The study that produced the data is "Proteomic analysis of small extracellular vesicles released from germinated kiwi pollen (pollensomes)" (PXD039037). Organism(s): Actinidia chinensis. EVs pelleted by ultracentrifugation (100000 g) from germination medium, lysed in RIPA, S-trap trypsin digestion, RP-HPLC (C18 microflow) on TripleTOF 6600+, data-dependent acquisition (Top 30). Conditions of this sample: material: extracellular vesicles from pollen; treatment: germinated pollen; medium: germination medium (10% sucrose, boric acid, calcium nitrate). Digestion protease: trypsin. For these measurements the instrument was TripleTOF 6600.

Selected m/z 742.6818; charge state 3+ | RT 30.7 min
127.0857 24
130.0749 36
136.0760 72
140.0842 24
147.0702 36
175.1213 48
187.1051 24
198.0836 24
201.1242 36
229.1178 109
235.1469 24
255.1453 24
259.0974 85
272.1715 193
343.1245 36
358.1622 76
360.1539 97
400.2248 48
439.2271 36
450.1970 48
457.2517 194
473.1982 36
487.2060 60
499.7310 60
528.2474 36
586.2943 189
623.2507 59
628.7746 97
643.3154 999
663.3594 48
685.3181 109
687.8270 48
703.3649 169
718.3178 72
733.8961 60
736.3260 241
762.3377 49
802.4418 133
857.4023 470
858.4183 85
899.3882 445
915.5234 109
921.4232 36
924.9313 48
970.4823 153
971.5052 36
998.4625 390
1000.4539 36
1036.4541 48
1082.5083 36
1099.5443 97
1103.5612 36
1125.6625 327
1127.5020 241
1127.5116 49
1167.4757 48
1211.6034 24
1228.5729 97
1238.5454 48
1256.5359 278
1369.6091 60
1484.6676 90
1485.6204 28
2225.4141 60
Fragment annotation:
* 175.1213 = y1
* 272.1715 = y2
* 400.2248 = y3
* 457.2517 = y4
* 586.2943 = y5
* 643.3154 = y6
* 857.4023 = y8
* 970.4823 = y9
* 1099.5443 = y10
* 1228.5729 = y11
* 623.2507 = b6
* 736.3260 = b7
* 899.3882 = b8
* 450.1970 = b8++
* 998.4625 = b9
* 499.7310 = b9++
* 1127.5020 = b10
* 1256.5359 = b11
* 628.7746 = b11++
* 1369.6091 = b12
* 685.3181 = b12++
* 1484.6676 = b13
* 255.1453 = y2-NH3
* 1082.5083 = y10-NH3
* 718.3178 = b7-H2O
* 1238.5454 = b11-H2O
* 201.1242 = int SL
* 229.1178 = int VE
* 358.1622 = int VEE
* 487.2060 = int EEID
* 136.0760 = Y immonium
Suggested sequence: HPDADSLYVEEIDVGEGQPR
P(correct): 0.99
Chemical formula: C95H144N26O36
Error: -0.0 ppm
Explained intensity: 72%
Protein: methionine--tRNA ligase (CEY00_Acc06638, A0A2R6R235)
Species: Actinidia chinensis
Residues the ladder does not order: H1-S6